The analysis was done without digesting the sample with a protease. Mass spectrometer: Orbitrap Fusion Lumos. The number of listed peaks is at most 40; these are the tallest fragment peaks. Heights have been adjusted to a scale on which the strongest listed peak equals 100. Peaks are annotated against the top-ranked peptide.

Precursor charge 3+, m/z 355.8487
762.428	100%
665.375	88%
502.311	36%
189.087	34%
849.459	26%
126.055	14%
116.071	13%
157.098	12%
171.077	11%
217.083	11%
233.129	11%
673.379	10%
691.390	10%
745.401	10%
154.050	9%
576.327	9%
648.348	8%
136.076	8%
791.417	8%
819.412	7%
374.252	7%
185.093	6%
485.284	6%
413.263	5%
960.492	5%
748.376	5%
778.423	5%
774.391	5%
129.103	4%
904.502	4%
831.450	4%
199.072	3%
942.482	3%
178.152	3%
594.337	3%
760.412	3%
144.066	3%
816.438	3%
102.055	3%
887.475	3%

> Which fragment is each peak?
Imm-E = 102.055; Imm-Y = 136.076; int SP-CO = 157.098; int SP = 185.093; a2+ = 189.087; b2-H2O+ = 199.072; b2+ = 217.083; y3+ = 374.252; int QRK = 413.263; y4-NH3+ = 485.284; y4+ = 502.311; int YQRK = 576.327; y5-NH3+ = 648.348; y5+ = 665.375; int PYQRK = 673.379; y6-NH3+ = 745.401; y6+ = 762.428; y7-H2O+ = 831.450; y7+ = 849.459; y8-H2O+ = 960.492

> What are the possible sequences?
SESPYQRKA
How sure: high, 99%
Also possible: -